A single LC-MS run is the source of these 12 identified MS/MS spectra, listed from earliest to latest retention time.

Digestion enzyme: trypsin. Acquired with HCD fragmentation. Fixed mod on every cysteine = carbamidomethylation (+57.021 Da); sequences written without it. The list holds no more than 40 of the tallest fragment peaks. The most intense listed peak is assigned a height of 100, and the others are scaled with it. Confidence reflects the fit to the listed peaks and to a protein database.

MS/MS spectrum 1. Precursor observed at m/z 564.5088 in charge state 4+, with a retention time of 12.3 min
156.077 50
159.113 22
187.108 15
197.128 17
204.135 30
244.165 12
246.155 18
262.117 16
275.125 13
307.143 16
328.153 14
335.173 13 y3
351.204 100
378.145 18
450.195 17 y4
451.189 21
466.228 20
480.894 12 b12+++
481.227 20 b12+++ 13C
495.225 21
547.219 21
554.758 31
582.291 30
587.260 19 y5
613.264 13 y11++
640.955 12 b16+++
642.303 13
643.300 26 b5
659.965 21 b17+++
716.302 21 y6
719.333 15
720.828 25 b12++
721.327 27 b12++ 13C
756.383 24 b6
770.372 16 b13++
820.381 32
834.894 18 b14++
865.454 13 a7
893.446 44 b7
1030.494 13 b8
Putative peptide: LRDEELHHHDTGVEHDGMK (0.90)

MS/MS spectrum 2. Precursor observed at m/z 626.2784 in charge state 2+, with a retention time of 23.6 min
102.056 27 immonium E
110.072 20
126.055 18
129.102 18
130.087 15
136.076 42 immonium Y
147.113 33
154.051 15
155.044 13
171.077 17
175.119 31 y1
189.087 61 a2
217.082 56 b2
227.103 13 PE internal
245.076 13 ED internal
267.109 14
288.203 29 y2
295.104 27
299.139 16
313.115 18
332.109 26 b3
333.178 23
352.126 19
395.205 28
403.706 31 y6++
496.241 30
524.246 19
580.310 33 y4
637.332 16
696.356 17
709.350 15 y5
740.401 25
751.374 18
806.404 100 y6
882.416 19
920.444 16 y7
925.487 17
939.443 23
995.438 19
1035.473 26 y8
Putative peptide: SEDNPEYEIR (0.99)
Further peaks fit a co-eluting peptide: EEDENLEGYR (2+, m/z 627.27): y3 395.205, y4 524.246, y5 637.332, y6 751.374, y8 995.438

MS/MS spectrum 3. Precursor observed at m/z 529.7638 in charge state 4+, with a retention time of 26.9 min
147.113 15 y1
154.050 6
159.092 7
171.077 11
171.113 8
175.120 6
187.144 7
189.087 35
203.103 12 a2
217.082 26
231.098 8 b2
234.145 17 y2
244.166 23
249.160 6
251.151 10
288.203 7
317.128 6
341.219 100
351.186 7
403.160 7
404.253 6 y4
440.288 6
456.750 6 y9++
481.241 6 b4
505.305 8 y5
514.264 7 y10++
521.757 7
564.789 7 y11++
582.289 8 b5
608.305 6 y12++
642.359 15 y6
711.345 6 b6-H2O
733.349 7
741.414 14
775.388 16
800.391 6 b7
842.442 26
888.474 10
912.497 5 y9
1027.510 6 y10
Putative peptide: TELHTFATSTDGNVHTAVSK (0.99)

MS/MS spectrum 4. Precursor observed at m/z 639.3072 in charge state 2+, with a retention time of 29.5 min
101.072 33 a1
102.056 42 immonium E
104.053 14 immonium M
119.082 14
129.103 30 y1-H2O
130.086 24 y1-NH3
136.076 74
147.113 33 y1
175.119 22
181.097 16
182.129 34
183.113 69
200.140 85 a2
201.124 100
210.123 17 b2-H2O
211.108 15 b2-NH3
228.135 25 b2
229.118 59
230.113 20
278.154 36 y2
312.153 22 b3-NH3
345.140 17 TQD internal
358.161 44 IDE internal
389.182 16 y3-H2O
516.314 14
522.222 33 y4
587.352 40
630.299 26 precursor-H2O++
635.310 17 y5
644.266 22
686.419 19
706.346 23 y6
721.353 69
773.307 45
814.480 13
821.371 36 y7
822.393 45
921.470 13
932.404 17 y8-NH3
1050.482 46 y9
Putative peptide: QVTQDAIDEMK (0.99)
Further peaks fit a co-eluting peptide: REQDDEPTEQVAIVER (3+, m/z 638.65): y1 175.119, y4 516.314, y5 587.352, b5 644.266, y6 686.419, b6 773.307, y7 814.480

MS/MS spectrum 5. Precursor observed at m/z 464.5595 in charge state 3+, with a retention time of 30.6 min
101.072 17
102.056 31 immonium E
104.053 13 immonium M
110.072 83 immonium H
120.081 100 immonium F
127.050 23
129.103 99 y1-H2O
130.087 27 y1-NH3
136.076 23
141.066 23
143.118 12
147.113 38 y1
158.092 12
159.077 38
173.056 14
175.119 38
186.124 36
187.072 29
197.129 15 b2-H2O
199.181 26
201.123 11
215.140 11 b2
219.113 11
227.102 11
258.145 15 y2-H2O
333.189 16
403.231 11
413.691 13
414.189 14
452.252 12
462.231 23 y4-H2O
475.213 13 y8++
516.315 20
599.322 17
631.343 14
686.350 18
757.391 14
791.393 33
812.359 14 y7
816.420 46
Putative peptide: ITDLHMSNGFEK (0.90)

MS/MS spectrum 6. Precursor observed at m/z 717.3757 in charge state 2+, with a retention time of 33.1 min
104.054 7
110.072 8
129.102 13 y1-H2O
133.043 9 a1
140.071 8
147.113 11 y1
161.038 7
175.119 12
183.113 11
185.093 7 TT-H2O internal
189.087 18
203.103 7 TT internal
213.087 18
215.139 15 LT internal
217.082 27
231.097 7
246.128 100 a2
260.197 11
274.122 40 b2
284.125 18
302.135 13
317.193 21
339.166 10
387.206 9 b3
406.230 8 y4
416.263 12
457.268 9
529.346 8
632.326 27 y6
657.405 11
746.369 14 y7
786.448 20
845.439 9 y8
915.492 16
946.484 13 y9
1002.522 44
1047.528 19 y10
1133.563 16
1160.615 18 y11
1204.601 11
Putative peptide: CILTTVNPETGTK (0.90)
Further peaks fit a co-eluting peptide: ETAMSEEQLVAAR (2+, m/z 717.85): y1 175.119, b2 231.097, b3 302.135, y3 317.193, y4 416.263, y5 529.346, y6 657.405, y7 786.448, y8 915.492, y9 1002.522, y10 1133.563, y11 1204.601

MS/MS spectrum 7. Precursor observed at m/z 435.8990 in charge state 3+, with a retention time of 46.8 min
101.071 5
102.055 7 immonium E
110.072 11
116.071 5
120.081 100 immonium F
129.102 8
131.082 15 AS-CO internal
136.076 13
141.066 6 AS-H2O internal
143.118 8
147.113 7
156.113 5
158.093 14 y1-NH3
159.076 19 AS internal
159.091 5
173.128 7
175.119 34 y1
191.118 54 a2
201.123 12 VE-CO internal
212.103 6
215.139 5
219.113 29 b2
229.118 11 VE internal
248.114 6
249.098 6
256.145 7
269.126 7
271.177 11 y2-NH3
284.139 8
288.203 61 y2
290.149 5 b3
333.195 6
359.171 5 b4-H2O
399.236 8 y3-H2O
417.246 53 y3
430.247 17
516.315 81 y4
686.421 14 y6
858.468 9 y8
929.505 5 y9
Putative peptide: AFASAGDGLVELR (0.99)

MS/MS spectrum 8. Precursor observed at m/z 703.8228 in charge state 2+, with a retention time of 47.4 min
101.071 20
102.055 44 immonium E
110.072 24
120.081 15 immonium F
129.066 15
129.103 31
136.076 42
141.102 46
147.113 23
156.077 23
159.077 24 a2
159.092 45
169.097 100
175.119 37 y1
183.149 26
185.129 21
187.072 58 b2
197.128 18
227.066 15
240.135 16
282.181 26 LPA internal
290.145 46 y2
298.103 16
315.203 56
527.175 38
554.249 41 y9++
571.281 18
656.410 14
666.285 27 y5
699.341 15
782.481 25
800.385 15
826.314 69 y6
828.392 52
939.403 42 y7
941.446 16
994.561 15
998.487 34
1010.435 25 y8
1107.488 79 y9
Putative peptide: GELPAICFNDDR (0.99)
Further peaks fit a co-eluting peptide: RLDGEQEIGVETPIGTVPAK (3+, m/z 703.71): y1 147.113, y3 315.203, b5 571.281, b6 699.341, y8 782.481, b7 828.392, b9 998.487

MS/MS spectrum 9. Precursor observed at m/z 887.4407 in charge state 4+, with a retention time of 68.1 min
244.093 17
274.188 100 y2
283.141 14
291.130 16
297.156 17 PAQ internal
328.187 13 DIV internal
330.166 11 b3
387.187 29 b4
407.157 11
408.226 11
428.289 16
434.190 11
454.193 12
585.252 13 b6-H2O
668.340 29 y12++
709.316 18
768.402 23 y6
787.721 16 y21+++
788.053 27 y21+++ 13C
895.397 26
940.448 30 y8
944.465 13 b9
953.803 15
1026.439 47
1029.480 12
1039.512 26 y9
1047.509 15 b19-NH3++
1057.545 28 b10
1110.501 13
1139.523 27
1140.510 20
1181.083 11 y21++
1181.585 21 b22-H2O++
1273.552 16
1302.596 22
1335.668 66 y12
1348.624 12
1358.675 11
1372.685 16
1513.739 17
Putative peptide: SEIGTDIVEIEPGHMQINFTPAQVGDHEIDVR (0.90)

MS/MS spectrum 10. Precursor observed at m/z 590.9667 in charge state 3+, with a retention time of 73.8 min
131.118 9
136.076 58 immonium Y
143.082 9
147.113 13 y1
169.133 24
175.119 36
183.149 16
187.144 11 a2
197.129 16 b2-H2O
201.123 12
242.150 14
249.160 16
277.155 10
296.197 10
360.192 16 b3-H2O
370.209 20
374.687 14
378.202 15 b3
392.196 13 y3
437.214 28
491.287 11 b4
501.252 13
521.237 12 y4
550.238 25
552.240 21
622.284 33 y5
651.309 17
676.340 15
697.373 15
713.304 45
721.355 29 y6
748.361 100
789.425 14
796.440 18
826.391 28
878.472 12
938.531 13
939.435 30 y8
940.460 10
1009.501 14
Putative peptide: LTYLMPISMVTENMK (0.99)

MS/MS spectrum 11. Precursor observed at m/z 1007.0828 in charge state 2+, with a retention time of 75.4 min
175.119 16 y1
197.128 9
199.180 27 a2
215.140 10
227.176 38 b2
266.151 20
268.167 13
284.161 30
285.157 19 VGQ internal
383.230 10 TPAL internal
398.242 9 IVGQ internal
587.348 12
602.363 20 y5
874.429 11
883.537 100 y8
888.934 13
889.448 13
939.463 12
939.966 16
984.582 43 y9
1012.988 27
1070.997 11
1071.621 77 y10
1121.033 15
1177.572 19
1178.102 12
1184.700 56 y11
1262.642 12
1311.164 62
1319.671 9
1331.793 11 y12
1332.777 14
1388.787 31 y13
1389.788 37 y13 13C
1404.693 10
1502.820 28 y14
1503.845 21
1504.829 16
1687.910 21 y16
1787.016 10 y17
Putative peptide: LIVGQNGFLSTPALSNLIR (0.99)

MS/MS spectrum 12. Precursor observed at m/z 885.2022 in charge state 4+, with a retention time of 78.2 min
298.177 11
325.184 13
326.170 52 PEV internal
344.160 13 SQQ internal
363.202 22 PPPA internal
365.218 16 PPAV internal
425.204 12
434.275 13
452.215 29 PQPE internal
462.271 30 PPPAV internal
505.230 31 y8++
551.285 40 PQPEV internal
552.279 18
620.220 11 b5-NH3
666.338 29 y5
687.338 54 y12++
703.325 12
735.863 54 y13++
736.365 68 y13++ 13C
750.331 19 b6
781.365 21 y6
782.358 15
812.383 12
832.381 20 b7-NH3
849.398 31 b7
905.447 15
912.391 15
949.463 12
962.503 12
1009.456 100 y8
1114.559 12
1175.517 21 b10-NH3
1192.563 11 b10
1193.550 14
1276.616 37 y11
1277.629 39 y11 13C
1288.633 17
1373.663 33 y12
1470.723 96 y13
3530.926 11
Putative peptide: QTYDELVSQQIIVPQPEVPPPAVPMDYAWAR (0.90)